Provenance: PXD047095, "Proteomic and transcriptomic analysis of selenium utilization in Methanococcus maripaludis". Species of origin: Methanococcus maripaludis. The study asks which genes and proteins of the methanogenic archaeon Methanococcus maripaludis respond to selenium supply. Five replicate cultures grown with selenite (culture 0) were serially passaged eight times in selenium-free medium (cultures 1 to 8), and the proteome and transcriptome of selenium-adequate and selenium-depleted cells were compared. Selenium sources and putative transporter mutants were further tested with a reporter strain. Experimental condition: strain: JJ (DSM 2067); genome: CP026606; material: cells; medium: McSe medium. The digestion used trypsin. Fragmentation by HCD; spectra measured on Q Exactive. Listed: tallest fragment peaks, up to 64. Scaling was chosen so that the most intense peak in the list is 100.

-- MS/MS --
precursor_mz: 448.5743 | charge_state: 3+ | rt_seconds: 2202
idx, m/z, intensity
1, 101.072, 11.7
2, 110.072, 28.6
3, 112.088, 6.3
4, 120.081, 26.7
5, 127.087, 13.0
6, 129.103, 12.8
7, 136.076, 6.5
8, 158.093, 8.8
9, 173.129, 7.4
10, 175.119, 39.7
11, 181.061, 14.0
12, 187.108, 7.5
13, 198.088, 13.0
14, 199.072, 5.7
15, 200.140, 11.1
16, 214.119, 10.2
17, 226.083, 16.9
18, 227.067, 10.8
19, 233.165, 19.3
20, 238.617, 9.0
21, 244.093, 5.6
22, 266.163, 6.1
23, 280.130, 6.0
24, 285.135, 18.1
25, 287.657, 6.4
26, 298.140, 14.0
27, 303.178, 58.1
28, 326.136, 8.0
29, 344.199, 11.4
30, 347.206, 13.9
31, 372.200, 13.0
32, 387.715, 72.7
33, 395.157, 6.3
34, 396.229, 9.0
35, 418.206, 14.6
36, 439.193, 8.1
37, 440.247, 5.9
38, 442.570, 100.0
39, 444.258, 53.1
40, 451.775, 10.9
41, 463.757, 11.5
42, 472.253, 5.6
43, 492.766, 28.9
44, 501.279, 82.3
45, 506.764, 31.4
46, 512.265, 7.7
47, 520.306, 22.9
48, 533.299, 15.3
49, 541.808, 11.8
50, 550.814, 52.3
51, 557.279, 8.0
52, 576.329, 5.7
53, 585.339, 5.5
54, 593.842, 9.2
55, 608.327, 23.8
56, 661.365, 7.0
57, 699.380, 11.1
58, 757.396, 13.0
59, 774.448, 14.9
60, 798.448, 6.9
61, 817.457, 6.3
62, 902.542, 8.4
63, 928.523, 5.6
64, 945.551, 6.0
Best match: QDVNISIRDGAR, 99%
PTMs: none
Calculated mass: 1342.6953 Da
Matched intensity: 61%
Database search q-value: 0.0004
Assignments:
- y1, 175.119
- y3, 303.178
- y4, 418.206
- y5^2+, 287.657
- y6^2+, 344.199
- y7^2+, 387.715
- y8^2+, 444.258
- y9^2+, 501.279
- y10^2+, 550.814
- y11^2+, 608.327
- b2, 244.093
- b8^2+, 463.757
- y1-17, 158.093
- y5-17, 557.279
- y7-17, 757.396
- y9-17^2+, 492.766
- y10-18^2+, 541.808
- b2-18, 226.083
- b2-17, 227.067
- b3-17, 326.136
- b4-18, 439.193
- b9-18^2+, 512.265
- a1, 101.072
- p-18^3+, 442.570
- VN internal, 214.119
- SIRD internal, 472.253
- imm R-17, 112.088